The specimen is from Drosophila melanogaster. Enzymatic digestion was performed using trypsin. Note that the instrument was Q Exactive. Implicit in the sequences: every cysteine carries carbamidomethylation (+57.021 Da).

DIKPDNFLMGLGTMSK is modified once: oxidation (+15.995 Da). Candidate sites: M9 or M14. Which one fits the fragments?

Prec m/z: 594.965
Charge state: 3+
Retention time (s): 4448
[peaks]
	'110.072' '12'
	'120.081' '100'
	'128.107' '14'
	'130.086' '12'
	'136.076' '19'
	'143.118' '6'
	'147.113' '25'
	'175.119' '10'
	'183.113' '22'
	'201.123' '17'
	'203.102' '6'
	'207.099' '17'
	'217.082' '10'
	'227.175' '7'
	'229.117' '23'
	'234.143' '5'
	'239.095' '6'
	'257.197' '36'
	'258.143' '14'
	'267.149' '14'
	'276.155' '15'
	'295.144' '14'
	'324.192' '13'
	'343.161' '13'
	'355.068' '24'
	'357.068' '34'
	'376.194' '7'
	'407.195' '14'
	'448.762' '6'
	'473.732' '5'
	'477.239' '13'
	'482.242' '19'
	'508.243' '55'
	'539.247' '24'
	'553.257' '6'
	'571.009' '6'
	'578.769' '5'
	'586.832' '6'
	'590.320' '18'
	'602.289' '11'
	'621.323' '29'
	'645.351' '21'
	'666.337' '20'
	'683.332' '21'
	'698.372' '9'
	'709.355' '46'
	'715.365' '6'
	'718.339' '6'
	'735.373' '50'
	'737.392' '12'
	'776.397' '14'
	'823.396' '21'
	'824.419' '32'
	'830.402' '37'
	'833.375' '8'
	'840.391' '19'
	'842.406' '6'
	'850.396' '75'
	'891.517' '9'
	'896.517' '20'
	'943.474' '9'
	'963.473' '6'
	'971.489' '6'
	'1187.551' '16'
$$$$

M14 fits y5 at 539.247 and y7 at 709.355; the alternative, M9, fails to. The site is M14, that is, DIKPDNFLMGLGTM[Oxidation]SK.

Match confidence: 0.99
What each peak is: y1 (147.11); y2 (234.14); y5 (539.25); y7 (709.36); y8 (840.39); y9++ (477.24); b2 (229.12); b6 (683.33); b7 (830.40); b8 (943.47); y1-NH3 (130.09); y7-CH4SO (645.35); y8-CH4SO (776.40); b7-NH3++ (407.20); a2 (201.12); immonium F (120.08)